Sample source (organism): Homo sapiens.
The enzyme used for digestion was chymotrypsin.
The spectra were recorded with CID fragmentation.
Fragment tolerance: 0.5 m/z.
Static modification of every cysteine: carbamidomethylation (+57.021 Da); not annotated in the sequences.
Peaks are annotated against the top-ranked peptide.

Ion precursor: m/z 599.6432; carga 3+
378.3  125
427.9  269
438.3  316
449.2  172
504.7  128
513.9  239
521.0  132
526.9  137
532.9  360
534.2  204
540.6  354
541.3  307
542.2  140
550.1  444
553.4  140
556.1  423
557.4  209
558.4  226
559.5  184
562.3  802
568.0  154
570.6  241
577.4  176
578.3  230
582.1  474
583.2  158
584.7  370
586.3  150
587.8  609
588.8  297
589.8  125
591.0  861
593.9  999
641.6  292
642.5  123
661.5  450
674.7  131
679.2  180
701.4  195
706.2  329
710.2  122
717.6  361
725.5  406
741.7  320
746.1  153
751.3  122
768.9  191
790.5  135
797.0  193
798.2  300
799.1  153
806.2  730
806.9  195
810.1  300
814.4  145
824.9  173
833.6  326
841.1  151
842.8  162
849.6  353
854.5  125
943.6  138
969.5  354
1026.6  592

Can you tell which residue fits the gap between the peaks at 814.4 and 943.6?
Taking the difference yields 129.2, in agreement with glutamate (E), residue mass 129.0.

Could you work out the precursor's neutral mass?
Neutral mass: 1795.908 Da; formula: (m/z − 1.00728) × 3.

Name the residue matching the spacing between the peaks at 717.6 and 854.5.
Observed 136.9, residue mass 137.1, matched to histidine (H).

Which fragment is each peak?
593.9,prec-H2O^3+
661.5,b12^2+
556.1,b15^3+
725.5,b13^2+
717.6,y6
532.9,y14^3+ or y9-H2O^2+
540.6,b10^2+
706.2,y12^2+
833.6,b15^2+
741.7,y13^2+
427.9,y7^2+
768.9,b14^2+
577.4,y10^2+
586.3,y5-H2O
814.4,b8
943.6,b9
854.5,y7

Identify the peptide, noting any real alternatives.
SNNAKEAVEHLQKSEL (99%)

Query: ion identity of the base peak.
m/z 593.9 is labelled prec-H2O^3+, which refers to the whole peptide after loss of water.

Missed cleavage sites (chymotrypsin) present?
1 (after L11).

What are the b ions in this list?
b8, b9, b10, b12, b13, b14 and b15.